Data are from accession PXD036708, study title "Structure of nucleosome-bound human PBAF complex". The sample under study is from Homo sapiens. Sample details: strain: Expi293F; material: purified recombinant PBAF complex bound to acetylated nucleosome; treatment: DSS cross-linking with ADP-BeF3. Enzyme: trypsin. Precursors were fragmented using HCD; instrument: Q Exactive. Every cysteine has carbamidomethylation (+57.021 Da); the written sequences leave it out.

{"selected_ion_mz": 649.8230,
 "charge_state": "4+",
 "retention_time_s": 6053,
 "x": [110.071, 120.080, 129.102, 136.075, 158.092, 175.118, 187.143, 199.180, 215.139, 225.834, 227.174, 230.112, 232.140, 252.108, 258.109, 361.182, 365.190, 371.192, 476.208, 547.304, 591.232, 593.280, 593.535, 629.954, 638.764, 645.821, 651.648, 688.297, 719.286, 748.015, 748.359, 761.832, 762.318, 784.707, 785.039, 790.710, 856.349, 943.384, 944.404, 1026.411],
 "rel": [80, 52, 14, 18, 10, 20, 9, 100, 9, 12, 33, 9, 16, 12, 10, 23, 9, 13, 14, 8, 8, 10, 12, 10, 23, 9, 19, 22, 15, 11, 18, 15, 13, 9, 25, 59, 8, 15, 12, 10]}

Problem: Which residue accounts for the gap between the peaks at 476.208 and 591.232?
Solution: For a gap of 115.024, the match is aspartate (D), with residue mass 115.027.

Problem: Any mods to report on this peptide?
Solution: Affirmative: oxidation on M14.

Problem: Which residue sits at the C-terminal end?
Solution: R (arginine).

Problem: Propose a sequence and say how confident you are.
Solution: LIQELIHNLFVSVM[Oxidation]SHQDDEGR (confident, 99%)

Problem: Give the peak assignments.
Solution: 175.118 y1, 232.140 y2, 361.182 y3, 476.208 y4, 591.232 y5, 719.286 y6, 856.349 y7, 943.384 y8, 638.764 y11++, 688.297 y12++, 761.832 y13++, 748.015 y19+++, 790.710 y20+++, 593.280 y20++++, 227.174 b2, 158.092 y1-NH3, 199.180 a2, 230.112 internal QE-CO, 252.108 internal HN, 258.109 internal QE, 365.190 internal IHN, 371.192 internal IQE, 110.071 imm(H), 120.080 imm(F), 593.535 y20++++ 13C